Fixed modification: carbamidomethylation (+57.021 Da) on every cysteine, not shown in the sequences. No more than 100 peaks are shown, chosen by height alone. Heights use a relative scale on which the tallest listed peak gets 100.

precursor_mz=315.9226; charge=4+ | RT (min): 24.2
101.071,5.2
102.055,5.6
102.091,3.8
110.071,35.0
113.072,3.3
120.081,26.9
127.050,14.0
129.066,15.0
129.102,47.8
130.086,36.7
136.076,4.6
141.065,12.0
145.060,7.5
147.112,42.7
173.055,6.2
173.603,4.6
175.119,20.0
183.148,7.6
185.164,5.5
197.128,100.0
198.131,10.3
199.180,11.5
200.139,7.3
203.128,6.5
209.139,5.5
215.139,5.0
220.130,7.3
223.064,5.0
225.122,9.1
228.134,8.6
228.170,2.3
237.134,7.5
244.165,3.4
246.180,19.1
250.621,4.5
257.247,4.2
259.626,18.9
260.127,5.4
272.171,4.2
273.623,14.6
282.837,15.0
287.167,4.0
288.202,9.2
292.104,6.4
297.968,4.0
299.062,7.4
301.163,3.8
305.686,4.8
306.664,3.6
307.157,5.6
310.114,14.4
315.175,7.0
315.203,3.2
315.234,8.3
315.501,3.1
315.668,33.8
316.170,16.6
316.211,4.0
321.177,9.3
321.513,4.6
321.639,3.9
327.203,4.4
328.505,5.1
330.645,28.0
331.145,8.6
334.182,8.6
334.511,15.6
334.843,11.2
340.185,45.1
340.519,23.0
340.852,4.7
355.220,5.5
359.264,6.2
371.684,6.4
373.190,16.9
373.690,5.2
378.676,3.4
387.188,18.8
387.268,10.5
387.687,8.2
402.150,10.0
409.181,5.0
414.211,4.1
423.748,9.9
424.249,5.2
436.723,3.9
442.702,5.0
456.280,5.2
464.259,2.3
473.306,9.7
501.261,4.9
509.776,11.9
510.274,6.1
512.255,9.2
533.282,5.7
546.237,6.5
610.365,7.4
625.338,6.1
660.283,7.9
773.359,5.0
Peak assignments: 147.112 is y1, 246.180 is y2, 359.264 is y3, 473.306 is y4, 610.365 is y5, 305.686 is y5(2+), 355.220 is y6(2+), 423.748 is y7(2+), 282.837 is y7(3+), 321.177 is y8(3+), 509.776 is y9(2+), 340.185 is y9(3+), 129.102 is y1-H2O, 130.086 is y1-NH3, 228.170 is y2-H2O, 456.280 is y4-NH3, 501.261 is y9-NH3(2+), 225.122 is b2-H2O, 442.702 is b8-H2O(2+), 102.055 is a1, 215.139 is a2, 310.114 is int GDH, 327.203 is int NLV, 409.181 is int GDHV, 464.259 is int VHNL, 110.071 is H immonium, 321.513 is y8(3+) M+1, 340.519 is y9(3+) M+1, 340.852 is y9(3+) M+2, 424.249 is y7(2+) M+1, 510.274 is y9(2+) M+1
Best match: ELGDHVHNLVK - 0.99
Share of listed intensity explained: 37%
Backbone bonds with an ion: 9 of 10
Neutral mass: 1259.661 Da
Residues whose order the peaks leave open: E1-L2

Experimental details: Organism(s): Homo sapiens. Recorded for this sample: material: ejaculated spermatozoa. The protease used was trypsin. MS2 fragmentation method: HCD.